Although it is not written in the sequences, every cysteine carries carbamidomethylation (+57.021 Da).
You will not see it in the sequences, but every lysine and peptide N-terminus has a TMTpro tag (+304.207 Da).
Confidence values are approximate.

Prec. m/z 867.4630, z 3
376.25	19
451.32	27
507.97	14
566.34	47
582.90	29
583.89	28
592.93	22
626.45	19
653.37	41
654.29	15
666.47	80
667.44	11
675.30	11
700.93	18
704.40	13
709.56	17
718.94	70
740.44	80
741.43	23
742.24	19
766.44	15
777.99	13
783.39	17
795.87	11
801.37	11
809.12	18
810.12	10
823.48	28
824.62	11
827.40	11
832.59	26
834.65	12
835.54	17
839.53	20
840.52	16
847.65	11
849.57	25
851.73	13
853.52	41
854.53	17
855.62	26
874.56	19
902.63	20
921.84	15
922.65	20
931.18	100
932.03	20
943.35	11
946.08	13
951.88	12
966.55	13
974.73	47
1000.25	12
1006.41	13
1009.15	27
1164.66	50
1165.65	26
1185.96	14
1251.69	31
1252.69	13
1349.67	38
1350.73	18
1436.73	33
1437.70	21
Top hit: APYFSGSSTFSPTILSSDK
Probability correct: 99%
Alternative assignments: n/a
Mods: only the fixed ones | Elemental formula: C106[13C]14H184N22[15N]4O37 | Calculated monoisotopic mass: 2599.3667 Da | Mass error: +0.2 ppm | Matched intensity: 65% | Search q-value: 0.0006 | Protein match: Kinesin-like protein KIF21A (KIF21A, Q7Z4S6) | Protein's organism: Homo sapiens | Observed mass: 2599.367 Da | Order not shown by the fragments: P2-F4, S5-F10, P12-T13
Ions assigned: 376.25 is b1, 451.32 is y1, 566.34 is y2, 582.90 is y8^2, 592.93 is b9-H2O^2, 626.45 is y9^2, 653.37 is y3, 654.29 is y3 isotope, 666.47 is b10-H2O^2, 675.30 is b10^2, 718.94 is b11^2, 740.44 is y4, 741.43 is y4 isotope, 783.39 is b4, 809.12 is b13-H2O^2, 853.52 is y5, 854.53 is y5 isotope, 874.56 is b14^2, 931.18 is b15^2, 966.55 is y6, 974.73 is b16^2, 1009.15 is b17-H2O^2, 1164.66 is y8, 1165.65 is y8 isotope, 1251.69 is y9, 1252.69 is y9 isotope, 1349.67 is b10, 1350.73 is b10 isotope, 1436.73 is b11, 1437.70 is b11 isotope

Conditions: Sample from Homo sapiens. Experimental condition: material: retina (macular punch inferior to fovea); mixed in multiplex: post-mortem interval 12 h and 18 h, 7 donors; fraction: high pH fraction 32% acetonitrile. Protease: trypsin. Spectra were acquired by CID fragmentation; the instrument was Orbitrap Eclipse. Fragments were measured at unit resolution, so match them within 0.5 m/z.